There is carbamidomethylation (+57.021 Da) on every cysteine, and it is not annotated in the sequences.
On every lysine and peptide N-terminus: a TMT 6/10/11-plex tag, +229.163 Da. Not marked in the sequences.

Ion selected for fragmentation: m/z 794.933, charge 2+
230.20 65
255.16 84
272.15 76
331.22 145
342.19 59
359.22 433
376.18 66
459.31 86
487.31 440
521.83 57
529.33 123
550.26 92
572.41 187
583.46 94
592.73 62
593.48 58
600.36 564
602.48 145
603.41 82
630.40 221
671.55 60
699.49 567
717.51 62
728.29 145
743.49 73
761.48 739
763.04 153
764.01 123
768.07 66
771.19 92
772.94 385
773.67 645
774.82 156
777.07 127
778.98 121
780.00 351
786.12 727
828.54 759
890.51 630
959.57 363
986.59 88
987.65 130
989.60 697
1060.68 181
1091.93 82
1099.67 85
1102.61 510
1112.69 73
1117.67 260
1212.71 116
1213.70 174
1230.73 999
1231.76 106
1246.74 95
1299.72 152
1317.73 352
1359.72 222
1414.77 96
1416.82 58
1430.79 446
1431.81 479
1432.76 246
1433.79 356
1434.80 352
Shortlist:
* EQLVEMTGLSPR 0.99
Mods: only the fixed ones
Molecular formula: C65[13C]4H118N17[15N]O22S
Matched intensity: 64%
Stretches of unproven order: none
Assignments:
ion	m/z
y2-NH3+	255.16
y2+	272.15
a1+	331.22
y3-NH3+	342.19
y3+	359.22
a2+	459.31
b2+	487.31
y5+	529.33
a3+	572.41
b3-NH3+	583.46
b3+	600.36
y6+	630.40
a4+	671.55
b4+	699.49
y7-H2O+	743.49
y7+	761.48
p-H2O++	786.12
b5+	828.54
y8+	890.51
b6+	959.57
y9+	989.60
b7+	1060.68
b8-H2O+	1099.67
y10+	1102.61
b8+	1117.67
b9-H2O+ or y11-H2O+	1212.71
b9-NH3+ or y11-NH3+	1213.70
y11+	1230.73
y11+ iso1	1231.76
b10-H2O+	1299.72
b10+	1317.73
b11+	1414.77

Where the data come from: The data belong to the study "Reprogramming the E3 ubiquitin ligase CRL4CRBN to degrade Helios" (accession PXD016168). organism=Homo sapiens. Conditions of this sample: run type: fraction series; strain: Jurkat; material: cells; health: T-cell acute lymphoblastic leukemia cell line; time: 4 hours; tmt channels: vehicle (DMSO) x3, ALV1 1 µM, ALV2 1 µM; fraction: 24. Enzyme: trypsin. Recorded with CID fragmentation (instrument: Orbitrap Fusion Lumos). Fragment masses are of low resolution, good to about 0.5 m/z.